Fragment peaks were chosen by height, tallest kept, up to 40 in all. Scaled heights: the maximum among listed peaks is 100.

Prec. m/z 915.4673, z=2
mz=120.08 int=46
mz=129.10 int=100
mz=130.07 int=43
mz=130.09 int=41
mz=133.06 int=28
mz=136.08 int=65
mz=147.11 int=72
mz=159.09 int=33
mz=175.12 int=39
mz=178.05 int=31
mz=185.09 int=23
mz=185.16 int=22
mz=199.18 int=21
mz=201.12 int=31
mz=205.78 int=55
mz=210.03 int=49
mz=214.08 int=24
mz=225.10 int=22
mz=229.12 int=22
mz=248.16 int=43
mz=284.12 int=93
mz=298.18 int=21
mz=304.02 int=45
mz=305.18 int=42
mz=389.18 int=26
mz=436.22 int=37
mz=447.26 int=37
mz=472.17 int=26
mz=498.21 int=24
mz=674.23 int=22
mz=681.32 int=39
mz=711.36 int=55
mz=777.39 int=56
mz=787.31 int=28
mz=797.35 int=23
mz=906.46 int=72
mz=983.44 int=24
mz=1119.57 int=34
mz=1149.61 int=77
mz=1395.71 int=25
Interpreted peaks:
129.10 → y1-H2O
130.09 → y1-NH3
147.11 → y1
248.16 → y2
305.18 → y3
436.22 → y4
681.32 → y7
711.36 → b6
906.46 → parent-H2O^2
1119.57 → y11
1149.61 → b10
Putative peptide: C[Pyro-carbamidomethyl]LANLRPLLDSGTMGTK
Assignment confidence: very low

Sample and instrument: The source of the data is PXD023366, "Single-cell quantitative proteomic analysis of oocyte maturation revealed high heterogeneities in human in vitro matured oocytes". Taxon: Homo sapiens. Enzyme used for proteolysis: trypsin. Spectra were acquired by HCD fragmentation; the instrument was Q Exactive HF.